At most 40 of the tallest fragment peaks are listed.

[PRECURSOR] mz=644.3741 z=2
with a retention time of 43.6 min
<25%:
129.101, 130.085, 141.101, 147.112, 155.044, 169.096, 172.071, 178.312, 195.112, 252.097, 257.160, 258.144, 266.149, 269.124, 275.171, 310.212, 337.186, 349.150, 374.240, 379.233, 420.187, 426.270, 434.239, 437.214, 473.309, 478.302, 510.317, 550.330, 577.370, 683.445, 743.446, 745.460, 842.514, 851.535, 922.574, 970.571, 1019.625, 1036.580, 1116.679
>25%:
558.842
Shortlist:
1. GNPPAPAPIVVQK, probability 99%
Modified residues: none | Monoisotopic mass: 1286.7347 Da | Mass error: -0.8 ppm | Intensity explained: 92% | Bonds covered: 9 of 12 | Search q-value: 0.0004 | Observed mass: 1286.734 Da | Order taken from the database: G1-N2, P6-A7, P8-I9
What each peak is:
147.112: y1
275.171: y2
374.240: y3
473.309: y4
683.445: y6
851.535: y8
426.270: y8++
922.574: y9
1019.625: y10
510.317: y10++
1116.679: y11
558.842: y11++
172.071: b2
269.124: b3
437.214: b5
129.101: y1-H2O
130.085: y1-NH3
257.160: y2-H2O
258.144: y2-NH3
550.330: y11-NH3++
155.044: b2-NH3
252.097: b3-NH3
349.150: b4-NH3
420.187: b5-NH3
141.101: internal PA-CO
169.096: internal PA
195.112: internal PP
266.149: internal PPA
310.212: internal PIV
337.186: internal PAPA
379.233: internal PAPI
434.239: internal PPAPA
478.302: internal PAPIV
577.370: internal PAPIVV

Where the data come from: Species listed for the study: Yarrowia lipolytica and Rhodotorula toruloides. Sample conditions: strain: IFO0880; material: cells; method: label-free data-dependent acquisition, Orbitrap Fusion Lumos. The digesting enzyme was trypsin. Tandem mass spectra were obtained by HCD.